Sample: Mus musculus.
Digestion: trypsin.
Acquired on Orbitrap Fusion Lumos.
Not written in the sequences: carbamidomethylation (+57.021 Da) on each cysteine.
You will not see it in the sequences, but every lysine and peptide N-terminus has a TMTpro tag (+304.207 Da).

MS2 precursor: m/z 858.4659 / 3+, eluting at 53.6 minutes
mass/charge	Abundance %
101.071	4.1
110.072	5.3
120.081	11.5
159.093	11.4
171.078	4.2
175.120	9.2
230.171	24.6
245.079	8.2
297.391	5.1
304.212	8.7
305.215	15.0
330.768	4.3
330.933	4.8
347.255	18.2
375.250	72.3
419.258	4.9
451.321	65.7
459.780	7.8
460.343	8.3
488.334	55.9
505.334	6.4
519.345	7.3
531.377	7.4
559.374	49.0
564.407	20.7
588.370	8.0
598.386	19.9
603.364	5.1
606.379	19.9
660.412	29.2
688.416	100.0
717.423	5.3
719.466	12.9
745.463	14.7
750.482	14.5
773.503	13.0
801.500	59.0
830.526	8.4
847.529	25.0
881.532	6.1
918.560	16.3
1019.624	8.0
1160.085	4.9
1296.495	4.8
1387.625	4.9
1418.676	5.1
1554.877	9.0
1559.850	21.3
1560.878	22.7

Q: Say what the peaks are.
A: 101.071 [imm Q] | 159.093 [imm W] | 305.215 [whole tag] | 451.321 [y1] | 519.345 [b2] | 564.407 [y2] | 588.370 [b3-H2O] | 606.379 [b3] | 719.466 [b4] | 750.482 [y3] | 847.529 [b5] | 881.532 [y4] | 918.560 [b6] | 1019.624 [b7]

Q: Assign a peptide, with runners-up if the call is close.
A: TLSLQATSEDEVNMWIK
Conf.: near certain, 99%
Other contenders: none

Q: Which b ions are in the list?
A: b2, b3, b4, b5, b6 and b7.

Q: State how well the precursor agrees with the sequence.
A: The calculated m/z is 858.4641, so the error is +2.1 ppm.